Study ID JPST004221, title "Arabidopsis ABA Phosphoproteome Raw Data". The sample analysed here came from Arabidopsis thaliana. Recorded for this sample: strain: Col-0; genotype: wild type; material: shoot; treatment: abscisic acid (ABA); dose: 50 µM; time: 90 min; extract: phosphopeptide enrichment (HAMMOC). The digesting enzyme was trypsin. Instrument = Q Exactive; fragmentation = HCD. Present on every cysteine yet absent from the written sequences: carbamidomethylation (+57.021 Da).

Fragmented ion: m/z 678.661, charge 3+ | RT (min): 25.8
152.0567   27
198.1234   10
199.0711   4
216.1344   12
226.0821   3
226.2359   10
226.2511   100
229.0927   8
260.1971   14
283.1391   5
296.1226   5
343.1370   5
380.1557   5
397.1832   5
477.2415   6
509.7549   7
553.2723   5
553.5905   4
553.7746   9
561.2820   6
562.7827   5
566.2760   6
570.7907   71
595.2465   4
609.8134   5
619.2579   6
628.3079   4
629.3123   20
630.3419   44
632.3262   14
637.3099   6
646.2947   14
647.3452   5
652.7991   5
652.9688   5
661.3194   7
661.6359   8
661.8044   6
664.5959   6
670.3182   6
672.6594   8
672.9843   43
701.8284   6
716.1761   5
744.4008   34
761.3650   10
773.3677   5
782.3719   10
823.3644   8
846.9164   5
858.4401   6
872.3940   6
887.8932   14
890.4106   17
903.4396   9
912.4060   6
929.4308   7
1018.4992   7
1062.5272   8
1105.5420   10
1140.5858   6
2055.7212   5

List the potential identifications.
NNNKDETISKEEAGDEIK - 0.99

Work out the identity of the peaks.
ion	m/z
b2	229.0927
y2	260.1971
b3	343.1370
y9++	509.7549
y10++	553.2723
y5	561.2820
y11++	609.8134
b11-H2O++	628.3079
y6	632.3262
b11++	637.3099
prec-H2O+++	672.6594
prec-NH3+++	672.9843
b12++	701.8284
y7	761.3650
y14-H2O++	773.3677
y14++	782.3719
b15++	823.3644
y8-H2O	872.3940
b16++	887.8932
y8	890.4106
y16++	903.4396
b8-NH3	912.4060
b8	929.4308
y9	1018.4992
y10	1105.5420

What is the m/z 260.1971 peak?
m/z 260.1971 is identified as y2, representing the last 2 residues (IK), charge 1+.

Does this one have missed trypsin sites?
2 missed: after K4 and K10.